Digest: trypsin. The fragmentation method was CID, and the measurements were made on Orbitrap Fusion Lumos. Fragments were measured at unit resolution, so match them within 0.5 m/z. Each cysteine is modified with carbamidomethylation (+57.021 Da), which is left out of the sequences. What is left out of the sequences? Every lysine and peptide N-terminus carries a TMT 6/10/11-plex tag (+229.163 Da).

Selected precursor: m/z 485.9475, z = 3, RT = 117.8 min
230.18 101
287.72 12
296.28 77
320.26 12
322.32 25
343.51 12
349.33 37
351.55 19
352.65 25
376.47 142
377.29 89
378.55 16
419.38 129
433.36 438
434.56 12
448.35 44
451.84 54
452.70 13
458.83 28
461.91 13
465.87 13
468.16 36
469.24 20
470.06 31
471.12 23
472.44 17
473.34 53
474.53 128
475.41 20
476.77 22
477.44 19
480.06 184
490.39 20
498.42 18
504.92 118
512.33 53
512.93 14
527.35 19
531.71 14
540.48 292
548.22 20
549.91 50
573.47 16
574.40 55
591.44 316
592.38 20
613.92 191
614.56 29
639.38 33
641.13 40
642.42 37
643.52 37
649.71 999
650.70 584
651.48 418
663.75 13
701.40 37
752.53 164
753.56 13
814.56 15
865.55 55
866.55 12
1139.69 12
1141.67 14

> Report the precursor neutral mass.
1454.821 Da [(m/z − 1.00728) × 3].

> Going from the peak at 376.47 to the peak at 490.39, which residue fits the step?
Between the peaks lies a gap of 113.92, matching asparagine (N), for which the residue mass is 114.04.

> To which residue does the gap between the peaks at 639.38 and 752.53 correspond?
Peak-to-peak difference 113.15; matches leucine or isoleucine (L/I), residue mass 113.08.

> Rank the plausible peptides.
#1 DFM[+15.9949]LITNK - near certain, 98%

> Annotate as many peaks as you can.
y3++ (296.28) | y1 (376.47) | b5++ (433.36) | y2-NH3 (473.34) | p-H2O+++ (480.06) | y2 (490.39) | y3-NH3 (574.40) | y3 (591.44) | y3 iso1 (592.38) | b3 (639.38) | b4 (752.53) | b4 iso1 (753.56) | b5 (865.55) | b5 iso1 (866.55)

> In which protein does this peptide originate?
Protein Churchill (CHURC1, Q8WUH1), residues 37 to 44.